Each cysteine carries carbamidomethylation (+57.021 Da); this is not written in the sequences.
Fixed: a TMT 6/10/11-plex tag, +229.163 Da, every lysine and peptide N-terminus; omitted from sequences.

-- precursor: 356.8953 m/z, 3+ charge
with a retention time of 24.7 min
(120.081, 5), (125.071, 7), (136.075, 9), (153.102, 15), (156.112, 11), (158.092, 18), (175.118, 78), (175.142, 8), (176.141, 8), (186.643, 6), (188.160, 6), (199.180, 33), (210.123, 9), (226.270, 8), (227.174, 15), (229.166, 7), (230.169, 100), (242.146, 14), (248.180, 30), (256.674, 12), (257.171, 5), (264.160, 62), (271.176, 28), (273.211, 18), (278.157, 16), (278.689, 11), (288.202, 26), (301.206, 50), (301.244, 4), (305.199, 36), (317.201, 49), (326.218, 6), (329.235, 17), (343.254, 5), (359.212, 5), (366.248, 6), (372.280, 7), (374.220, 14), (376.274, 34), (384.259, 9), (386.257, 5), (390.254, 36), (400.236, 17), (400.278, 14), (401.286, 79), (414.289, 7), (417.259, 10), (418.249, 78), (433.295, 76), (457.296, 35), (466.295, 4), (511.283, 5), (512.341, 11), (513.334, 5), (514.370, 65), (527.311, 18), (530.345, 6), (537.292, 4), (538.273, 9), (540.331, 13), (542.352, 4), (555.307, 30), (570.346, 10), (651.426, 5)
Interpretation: STHLLIR
Posterior probability: 99%
Close rivals: none found
Mods: only the fixed ones; Precursor error: -1.3 ppm; Share of listed intensity explained: 52%; Bond coverage: 6 of 6; Protein: Histone H3-like centromeric protein A (CENPA, P49450); Position in protein: 57-63; Observed mass: 1067.664 Da; Residues whose order the peaks leave open: none
Explained peaks: 230.169 intact tag | 401.286 y3 | 175.118 y1 | 418.249 b2 | 514.370 y4 | 317.201 b1 | 390.254 a2 | 199.180 internal LL-CO | 555.307 b3 | 271.176 y2-NH3 | 288.202 y2 | 527.311 a3 | 158.092 y1-NH3 | 400.236 b2-H2O | 278.157 b3++ | 227.174 internal LL | 384.259 y3-NH3 | 326.218 y5++ | 651.426 y5 | 537.292 b3-H2O

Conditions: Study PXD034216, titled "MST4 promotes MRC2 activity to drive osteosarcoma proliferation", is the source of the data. Material from Homo sapiens was analysed. Sample details: strain: SaOS-2; material: osteosarcoma cells; tmt mix: MST4 overexpression and empty vector control, three replicates each. Peptides were produced with trypsin as the protease. Acquired on Orbitrap Fusion with HCD.